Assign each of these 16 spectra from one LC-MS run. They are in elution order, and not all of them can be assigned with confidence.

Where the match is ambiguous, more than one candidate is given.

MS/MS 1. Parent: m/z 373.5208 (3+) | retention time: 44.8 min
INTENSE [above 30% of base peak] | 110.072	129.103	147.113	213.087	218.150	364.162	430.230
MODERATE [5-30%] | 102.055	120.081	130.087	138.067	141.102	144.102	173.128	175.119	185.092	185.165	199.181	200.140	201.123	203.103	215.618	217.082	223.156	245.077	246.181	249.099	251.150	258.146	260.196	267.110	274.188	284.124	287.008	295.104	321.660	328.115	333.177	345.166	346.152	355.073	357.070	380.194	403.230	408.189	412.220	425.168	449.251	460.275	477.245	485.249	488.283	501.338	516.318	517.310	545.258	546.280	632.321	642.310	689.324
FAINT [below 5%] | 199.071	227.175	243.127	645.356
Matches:
  PEHIPDPDAK, probability 99%
Precursor error: +0.2 ppm
Annotation: 147.113 y_1, 218.150 y_2, 333.177 y_3, 430.230 y_4, 215.618 y_4(2+), 545.258 y_5, 642.310 y_6, 321.660 y_6(2+), 364.162 b_3, 477.245 b_4, 689.324 b_6, 345.166 b_6(2+), 129.103 y_1-H2O, 130.087 y_1-NH3, 200.140 y_2-H2O, 201.123 y_2-NH3, 412.220 y_4-H2O, 346.152 b_3-H2O, 449.251 a_4, 185.092 int(PD-CO), 213.087 int(PD), 223.156 int(HI-CO), 249.099 int(EH-H2O), 251.150 int(HI), 267.110 int(EH), 284.124 int(PDA), 328.115 int(DPD), 380.194 int(EHI), 425.168 int(PDPD), 102.055 imm. E, 110.072 imm. H

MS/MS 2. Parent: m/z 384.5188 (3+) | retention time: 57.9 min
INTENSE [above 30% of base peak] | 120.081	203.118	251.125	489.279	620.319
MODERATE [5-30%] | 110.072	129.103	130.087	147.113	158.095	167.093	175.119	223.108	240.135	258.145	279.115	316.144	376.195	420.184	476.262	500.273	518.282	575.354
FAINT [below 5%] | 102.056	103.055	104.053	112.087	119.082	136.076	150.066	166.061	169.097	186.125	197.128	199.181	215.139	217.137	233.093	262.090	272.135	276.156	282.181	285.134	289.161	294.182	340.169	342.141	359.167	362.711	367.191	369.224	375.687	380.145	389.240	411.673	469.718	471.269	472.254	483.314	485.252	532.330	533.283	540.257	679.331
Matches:
  TTSEDTQIEK, probability 80%
  other, probability 20%
Annotation: 147.113 y_1, 276.156 y_2, 389.240 y_3, 367.191 y_6(2+), 129.103 y_1-H2O, 130.087 y_1-NH3, 258.145 y_2-H2O, 500.273 y_4-NH3, 102.056 imm. E

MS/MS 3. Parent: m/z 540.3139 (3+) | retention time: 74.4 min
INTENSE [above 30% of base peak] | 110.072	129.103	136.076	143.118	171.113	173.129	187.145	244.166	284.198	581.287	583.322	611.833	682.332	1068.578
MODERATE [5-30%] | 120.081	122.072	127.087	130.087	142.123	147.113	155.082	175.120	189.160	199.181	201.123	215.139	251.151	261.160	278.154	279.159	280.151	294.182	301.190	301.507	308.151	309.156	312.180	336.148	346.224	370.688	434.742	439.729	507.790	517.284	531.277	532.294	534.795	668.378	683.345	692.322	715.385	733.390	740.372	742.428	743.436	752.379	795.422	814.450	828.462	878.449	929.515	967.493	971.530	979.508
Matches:
  AVLLGPPGAGK(+57.02)GTQAPK, probability 65%
  other, probability 35%
Annotation: 147.113 y_1, 244.166 y_2, 971.530 y_10, 1068.578 y_11, 534.795 y_11(2+), 583.322 y_12(2+), 611.833 y_13(2+), 668.378 y_14(2+), 171.113 b_2, 284.198 b_3, 129.103 y_1-H2O, 130.087 y_1-NH3, 143.118 a_2, 309.156 int(GPPG)

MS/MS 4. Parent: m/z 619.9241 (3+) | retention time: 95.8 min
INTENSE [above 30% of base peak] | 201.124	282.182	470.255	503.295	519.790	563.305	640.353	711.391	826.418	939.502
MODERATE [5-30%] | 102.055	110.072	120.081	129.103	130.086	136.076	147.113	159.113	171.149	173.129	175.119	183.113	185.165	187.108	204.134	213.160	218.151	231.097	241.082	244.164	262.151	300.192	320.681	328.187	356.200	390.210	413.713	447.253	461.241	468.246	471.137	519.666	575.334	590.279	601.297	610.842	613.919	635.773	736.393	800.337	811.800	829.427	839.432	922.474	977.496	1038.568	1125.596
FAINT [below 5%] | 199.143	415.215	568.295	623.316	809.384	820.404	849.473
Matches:
  EEDDVVSEDLVEQDAK + a calcium ion in place of two protons (+37.947 Da) (site open), probability 40%
  other, probability 60%
Annotation: 147.113 y_1, 218.151 y_2, 461.241 y_4, 590.279 y_5, 635.773 y_11(2+), 800.337 y_14(2+), 129.103 y_1-H2O, 130.086 y_1-NH3, 201.124 y_2-NH3, 241.082 b_2-H2O, 471.137 b_4-H2O, 102.055 a_1, 231.097 a_2, 613.919 p-H2O(3+)

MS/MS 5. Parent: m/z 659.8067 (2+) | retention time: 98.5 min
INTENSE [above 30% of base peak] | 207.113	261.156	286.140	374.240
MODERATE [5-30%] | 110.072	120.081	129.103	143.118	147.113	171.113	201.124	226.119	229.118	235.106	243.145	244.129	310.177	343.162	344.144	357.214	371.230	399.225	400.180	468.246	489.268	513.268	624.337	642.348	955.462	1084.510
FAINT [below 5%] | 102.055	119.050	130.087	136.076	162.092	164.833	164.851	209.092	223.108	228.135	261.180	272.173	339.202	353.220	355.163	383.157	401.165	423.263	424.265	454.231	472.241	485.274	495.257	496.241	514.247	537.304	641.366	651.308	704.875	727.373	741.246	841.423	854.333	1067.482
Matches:
  SFENNW(+3.99)NIYK, probability 75%
  other, probability 25%
Annotation: 147.113 y_1, 310.177 y_2, 423.263 y_3, 537.304 y_4, 727.373 y_5, 841.423 y_6, 955.462 y_7, 1084.510 y_8, 235.106 b_2, 129.103 y_1-H2O, 130.087 y_1-NH3, 1067.482 y_8-NH3, 207.113 a_2, 102.055 imm. E, 120.081 imm. F, 136.076 imm. Y

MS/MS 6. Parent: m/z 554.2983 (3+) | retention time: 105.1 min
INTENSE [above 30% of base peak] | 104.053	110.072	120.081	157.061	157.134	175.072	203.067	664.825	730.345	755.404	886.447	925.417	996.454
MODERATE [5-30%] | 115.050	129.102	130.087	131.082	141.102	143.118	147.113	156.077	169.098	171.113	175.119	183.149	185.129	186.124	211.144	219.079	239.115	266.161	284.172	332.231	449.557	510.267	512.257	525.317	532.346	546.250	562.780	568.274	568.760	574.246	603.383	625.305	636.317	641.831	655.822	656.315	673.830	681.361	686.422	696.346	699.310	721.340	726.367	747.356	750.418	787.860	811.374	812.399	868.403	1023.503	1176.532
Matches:
  LPAAGVGDMVM(+15.99)ATVK(+57.02)K, probability 75%
  other, probability 25%
Annotation: 147.113 y_1, 332.231 y_2, 532.346 y_4, 603.383 y_5, 750.418 y_6, 211.144 b_2, 681.361 b_8, 812.399 b_9, 129.102 y_1-H2O, 130.087 y_1-NH3, 686.422 y_6-CH4SO, 568.274 y_10-NH3(2+), 183.149 a_2, 104.053 imm. M

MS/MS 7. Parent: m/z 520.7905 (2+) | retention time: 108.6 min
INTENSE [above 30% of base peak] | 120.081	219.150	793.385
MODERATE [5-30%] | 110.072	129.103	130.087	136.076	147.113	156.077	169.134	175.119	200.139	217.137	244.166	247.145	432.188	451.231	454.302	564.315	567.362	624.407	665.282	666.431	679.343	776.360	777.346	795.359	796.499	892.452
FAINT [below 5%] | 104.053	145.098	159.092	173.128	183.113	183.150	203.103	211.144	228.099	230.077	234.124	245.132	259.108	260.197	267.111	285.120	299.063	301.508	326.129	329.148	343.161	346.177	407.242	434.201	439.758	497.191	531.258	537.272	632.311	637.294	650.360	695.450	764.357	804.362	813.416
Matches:
  GSTEVGHLIK, probability 70%
  other, probability 30%
Annotation: 147.113 y_1, 260.197 y_2, 567.362 y_5, 666.431 y_6, 129.103 y_1-H2O, 130.087 y_1-NH3, 439.758 y_8-H2O(2+), 228.099 b_3-H2O, 110.072 imm. H

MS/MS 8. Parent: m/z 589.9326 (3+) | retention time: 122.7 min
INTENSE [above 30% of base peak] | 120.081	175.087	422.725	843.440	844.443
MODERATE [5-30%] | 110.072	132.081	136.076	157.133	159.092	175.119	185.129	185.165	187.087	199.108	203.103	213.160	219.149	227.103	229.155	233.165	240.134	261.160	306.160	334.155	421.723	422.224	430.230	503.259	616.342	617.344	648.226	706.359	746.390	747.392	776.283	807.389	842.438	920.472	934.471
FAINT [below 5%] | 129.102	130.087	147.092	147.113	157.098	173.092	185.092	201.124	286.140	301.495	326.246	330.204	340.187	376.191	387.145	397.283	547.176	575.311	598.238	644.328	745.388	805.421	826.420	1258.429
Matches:
  VILALGDYM(+15.99)GATC(+57.02)HAC(+57.02), probability 90%
Precursor error: -1.7 ppm
Annotation: 387.145 y_3, 547.176 y_4, 648.226 y_5, 776.283 y_7, 1258.429 y_11, 213.160 b_2, 326.246 b_3, 397.283 b_4, 185.165 a_2, 110.072 imm. H, 136.076 imm. Y

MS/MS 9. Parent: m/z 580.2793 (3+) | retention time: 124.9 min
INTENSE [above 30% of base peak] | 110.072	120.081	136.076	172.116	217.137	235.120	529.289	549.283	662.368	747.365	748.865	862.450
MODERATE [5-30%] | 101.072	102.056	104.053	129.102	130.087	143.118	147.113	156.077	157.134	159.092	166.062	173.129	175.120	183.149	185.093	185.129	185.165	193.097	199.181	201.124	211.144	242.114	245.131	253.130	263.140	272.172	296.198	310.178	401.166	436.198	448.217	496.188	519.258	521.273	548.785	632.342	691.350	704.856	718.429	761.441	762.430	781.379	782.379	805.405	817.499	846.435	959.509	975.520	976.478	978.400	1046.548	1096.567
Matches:
  MSYNPAENAVLLC(+57.02)TR, probability 90%
Precursor error: -1.0 ppm
Annotation: 175.120 y_1, 436.198 y_3, 549.283 y_4, 662.368 y_5, 761.441 y_6, 496.188 b_4, 978.400 b_9, 102.056 imm. E, 104.053 imm. M, 136.076 imm. Y

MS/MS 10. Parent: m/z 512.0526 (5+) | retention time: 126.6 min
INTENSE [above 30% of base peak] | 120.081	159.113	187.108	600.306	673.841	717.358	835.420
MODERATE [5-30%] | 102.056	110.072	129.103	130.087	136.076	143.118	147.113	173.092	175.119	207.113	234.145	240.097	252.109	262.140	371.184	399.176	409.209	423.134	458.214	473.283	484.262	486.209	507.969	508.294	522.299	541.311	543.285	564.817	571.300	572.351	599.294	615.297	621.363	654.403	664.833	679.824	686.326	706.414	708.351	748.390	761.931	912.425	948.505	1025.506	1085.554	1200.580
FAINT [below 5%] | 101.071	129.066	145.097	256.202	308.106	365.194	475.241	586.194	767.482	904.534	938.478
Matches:
  FC(+57.02)DYETAEQGLLSHHLLAVHSK as its M+1 isotope, probability 98%
Annotation: 147.113 y_1, 234.145 y_2, 541.311 y_5, 767.482 y_7, 904.534 y_8, 564.817 y_10(2+), 621.363 y_11(2+), 706.414 y_13(2+), 308.106 b_2, 423.134 b_3, 586.194 b_4, 129.103 y_1-H2O, 130.087 y_1-NH3, 761.931 y_14-NH3(2+), 475.241 int(LSHH), 101.071 imm. Q, 102.056 imm. E, 110.072 imm. H, 120.081 imm. F, 136.076 imm. Y

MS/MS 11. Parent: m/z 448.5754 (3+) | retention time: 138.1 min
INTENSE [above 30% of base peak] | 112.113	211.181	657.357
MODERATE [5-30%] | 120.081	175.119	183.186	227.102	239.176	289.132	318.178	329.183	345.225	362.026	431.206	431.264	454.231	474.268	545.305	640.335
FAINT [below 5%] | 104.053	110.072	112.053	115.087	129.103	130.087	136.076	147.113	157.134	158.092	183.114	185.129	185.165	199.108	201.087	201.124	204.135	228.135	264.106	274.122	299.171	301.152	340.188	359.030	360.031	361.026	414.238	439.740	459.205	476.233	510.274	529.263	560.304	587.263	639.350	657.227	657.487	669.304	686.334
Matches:
  INAC(+57.02)QVIAEAVR, probability 90%
Precursor error: +1.2 ppm
Annotation: 175.119 y_1, 345.225 y_3, 474.268 y_4, 545.305 y_5, 228.135 b_2, 299.171 b_3, 459.205 b_4, 587.263 b_5, 686.334 b_6, 158.092 y_1-NH3, 669.304 b_6-NH3, 431.206 a_4

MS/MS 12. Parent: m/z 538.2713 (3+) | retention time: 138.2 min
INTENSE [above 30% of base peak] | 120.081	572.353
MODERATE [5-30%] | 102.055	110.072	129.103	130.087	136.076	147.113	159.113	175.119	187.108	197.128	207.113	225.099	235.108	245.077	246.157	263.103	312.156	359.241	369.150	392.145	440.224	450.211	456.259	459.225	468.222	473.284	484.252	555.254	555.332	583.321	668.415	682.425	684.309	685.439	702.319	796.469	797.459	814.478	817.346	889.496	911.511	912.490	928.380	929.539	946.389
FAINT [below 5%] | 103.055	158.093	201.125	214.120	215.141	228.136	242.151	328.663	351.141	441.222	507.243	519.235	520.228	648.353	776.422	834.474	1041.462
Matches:
  HSGSVSFDE(-18.01)IVNIAR, probability 50%
  HSGSVSFD(-18.01)EIVNIAR, probability 35%
  other, probability 15%
Annotation, taking the likeliest candidate: 175.119 y_1, 246.157 y_2, 359.241 y_3, 473.284 y_4, 572.353 y_5, 685.439 y_6, 796.469 y_7, 225.099 b_2, 369.150 b_4, 468.222 b_5, 555.254 b_6, 702.319 b_7, 817.346 b_8, 928.380 b_9, 1041.462 b_10, 158.093 y_1-NH3, 555.332 y_5-NH3, 668.415 y_6-NH3, 351.141 b_4-H2O, 450.211 b_5-H2O, 684.309 b_7-H2O, 440.224 a_5, 159.113 int(SV-CO), 187.108 int(SV), 207.113 int(SF-CO), 214.120 int(VN), 228.136 int(NI), 235.108 int(SF), 263.103 int(FD), 110.072 imm. H, 120.081 imm. F

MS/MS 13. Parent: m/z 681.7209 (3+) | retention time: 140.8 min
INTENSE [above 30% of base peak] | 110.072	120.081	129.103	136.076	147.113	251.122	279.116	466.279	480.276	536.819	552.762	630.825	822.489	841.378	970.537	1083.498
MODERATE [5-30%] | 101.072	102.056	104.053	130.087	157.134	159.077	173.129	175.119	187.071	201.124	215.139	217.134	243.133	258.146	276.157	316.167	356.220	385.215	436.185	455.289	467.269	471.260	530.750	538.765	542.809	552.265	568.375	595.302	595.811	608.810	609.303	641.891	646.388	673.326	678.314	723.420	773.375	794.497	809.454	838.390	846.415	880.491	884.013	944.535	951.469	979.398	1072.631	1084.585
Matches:
  LRDPLQVHLPIQQIDEK as its M+1 isotope, probability 99%
Annotation: 147.113 y_1, 276.157 y_2, 970.537 y_8, 385.215 b_3, 723.420 b_6, 822.489 b_7, 480.276 b_8(2+), 1072.631 b_9, 536.819 b_9(2+), 641.891 b_11(2+), 884.013 b_15(2+), 129.103 y_1-H2O, 130.087 y_1-NH3, 258.146 y_2-H2O, 794.497 a_7, 101.072 imm. Q, 102.056 imm. E, 110.072 imm. H

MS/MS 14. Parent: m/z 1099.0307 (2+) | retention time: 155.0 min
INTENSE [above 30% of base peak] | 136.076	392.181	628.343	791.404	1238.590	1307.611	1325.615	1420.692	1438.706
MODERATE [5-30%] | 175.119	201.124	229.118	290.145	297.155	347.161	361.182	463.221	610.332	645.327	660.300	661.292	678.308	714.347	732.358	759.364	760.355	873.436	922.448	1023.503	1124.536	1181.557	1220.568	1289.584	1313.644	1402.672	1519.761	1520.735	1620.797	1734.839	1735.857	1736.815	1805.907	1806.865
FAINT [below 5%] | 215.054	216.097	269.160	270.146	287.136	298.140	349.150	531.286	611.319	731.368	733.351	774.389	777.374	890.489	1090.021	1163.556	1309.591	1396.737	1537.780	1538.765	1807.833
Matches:
  DLYANTVLS(-18.01)GGTTMYPGIADR, probability 85%
  other, probability 15%
Precursor error: -2.4 ppm
Annotation: 175.119 y_1, 290.145 y_2, 361.182 y_3, 531.286 y_5, 628.343 y_6, 791.404 y_7, 922.448 y_8, 1023.503 y_9, 1124.536 y_10, 1181.557 y_11, 1238.590 y_12, 1307.611 y_13, 1420.692 y_14, 1519.761 y_15, 1620.797 y_16, 1734.839 y_17, 1805.907 y_18, 229.118 b_2, 392.181 b_3, 463.221 b_4, 678.308 b_6, 777.374 b_7, 610.332 y_6-H2O, 611.319 y_6-NH3, 774.389 y_7-NH3, 1163.556 y_11-H2O, 1220.568 y_12-H2O, 1289.584 y_13-H2O, 1402.672 y_14-H2O, 660.300 b_6-H2O, 661.292 b_6-NH3, 759.364 b_7-H2O, 760.355 b_7-NH3, 873.436 b_8-NH3, 201.124 a_2, 1090.021 p-H2O(2+), 216.097 int(NT), 287.136 int(ANT), 297.155 int(LS(-18.01)GG), 349.150 int(YAN), 136.076 imm. Y

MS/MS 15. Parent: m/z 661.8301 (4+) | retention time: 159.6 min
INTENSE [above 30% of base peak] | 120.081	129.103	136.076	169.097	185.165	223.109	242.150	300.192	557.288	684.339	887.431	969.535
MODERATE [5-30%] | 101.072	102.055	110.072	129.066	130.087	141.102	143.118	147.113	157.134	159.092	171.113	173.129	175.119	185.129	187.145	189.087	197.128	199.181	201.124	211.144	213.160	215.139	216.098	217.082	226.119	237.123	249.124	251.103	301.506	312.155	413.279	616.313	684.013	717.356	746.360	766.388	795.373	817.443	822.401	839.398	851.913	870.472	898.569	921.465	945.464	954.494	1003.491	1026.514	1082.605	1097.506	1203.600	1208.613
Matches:
  TDITYPAGFM(+15.99)DVISIEKTGEHFR as its M+1 isotope, probability 25%
  other, probability 75%
Annotation: 175.119 y_1, 746.360 y_6, 1003.491 y_8, 1203.600 y_10, 684.013 y_18(3+), 217.082 b_2, 312.155 b_3-H2O, 189.087 a_2, 226.119 int(PAG), 300.192 int(VIS), 413.279 int(VISI), 102.055 imm. E, 110.072 imm. H, 120.081 imm. F, 136.076 imm. Y

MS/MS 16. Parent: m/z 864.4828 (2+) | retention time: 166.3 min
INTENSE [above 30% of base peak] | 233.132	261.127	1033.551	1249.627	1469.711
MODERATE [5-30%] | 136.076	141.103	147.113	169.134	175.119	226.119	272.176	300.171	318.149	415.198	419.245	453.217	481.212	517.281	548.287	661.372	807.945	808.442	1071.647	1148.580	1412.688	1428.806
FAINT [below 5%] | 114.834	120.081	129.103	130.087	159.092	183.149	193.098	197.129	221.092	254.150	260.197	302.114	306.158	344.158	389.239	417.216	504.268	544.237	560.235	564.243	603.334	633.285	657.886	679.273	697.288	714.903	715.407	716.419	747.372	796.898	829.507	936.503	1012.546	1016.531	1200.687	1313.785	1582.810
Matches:
  IWDLEGK(+57.02)IIVDELK, probability 70%
  other, probability 30%
Annotation: 147.113 y_1, 260.197 y_2, 389.239 y_3, 504.268 y_4, 603.334 y_5, 716.419 y_6, 829.507 y_7, 1071.647 y_9, 1200.687 y_10, 1313.785 y_11, 1428.806 y_12, 714.903 y_12(2+), 807.945 y_13(2+), 300.171 b_2, 415.198 b_3, 1012.546 b_8, 129.103 y_1-H2O, 130.087 y_1-NH3, 661.372 b_11-H2O(2+), 272.176 a_2, 159.092 imm. W, 715.407 y_12(2+) M+1

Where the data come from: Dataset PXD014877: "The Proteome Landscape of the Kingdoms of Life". Digestion protease: trypsin. These are HCD spectra acquired on Q Exactive.